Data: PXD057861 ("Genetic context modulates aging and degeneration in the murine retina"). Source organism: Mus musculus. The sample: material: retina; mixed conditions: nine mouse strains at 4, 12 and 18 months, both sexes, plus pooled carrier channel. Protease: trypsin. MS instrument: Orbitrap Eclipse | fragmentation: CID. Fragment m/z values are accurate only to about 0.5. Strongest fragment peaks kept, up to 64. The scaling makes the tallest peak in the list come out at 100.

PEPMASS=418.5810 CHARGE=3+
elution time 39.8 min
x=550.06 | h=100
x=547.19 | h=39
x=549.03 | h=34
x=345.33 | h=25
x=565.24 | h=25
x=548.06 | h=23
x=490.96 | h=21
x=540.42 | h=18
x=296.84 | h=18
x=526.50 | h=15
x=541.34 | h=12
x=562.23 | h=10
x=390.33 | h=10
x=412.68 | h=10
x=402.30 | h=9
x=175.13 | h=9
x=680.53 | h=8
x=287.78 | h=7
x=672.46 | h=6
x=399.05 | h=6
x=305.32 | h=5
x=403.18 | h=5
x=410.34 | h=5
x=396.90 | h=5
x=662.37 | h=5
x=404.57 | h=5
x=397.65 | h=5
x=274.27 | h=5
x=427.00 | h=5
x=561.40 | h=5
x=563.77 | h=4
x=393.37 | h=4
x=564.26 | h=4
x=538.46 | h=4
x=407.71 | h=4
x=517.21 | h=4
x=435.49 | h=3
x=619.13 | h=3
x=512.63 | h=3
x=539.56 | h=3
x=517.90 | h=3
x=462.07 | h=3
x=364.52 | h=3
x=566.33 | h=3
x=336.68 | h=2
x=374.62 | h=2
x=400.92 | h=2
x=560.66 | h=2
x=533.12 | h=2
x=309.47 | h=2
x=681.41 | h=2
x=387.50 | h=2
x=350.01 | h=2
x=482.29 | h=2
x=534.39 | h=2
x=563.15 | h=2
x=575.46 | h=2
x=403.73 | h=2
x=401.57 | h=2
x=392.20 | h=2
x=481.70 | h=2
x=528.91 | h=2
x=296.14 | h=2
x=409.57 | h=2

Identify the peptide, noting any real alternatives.
(+304.21)-LRDYQVR
ID confidence: probable, 95%
Other candidates: none close

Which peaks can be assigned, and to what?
{"175.13": "y1 +R", "402.30": "y3 +QV", "565.24": "y4 +Y", "345.33": "b3²⁺ +(+304.21)-LRD", "490.96": "b5²⁺ +YQ", "540.42": "b6²⁺ +V", "390.33": "a1", "412.68": "precursor-H2O³⁺", "566.33": "y4 iso1"}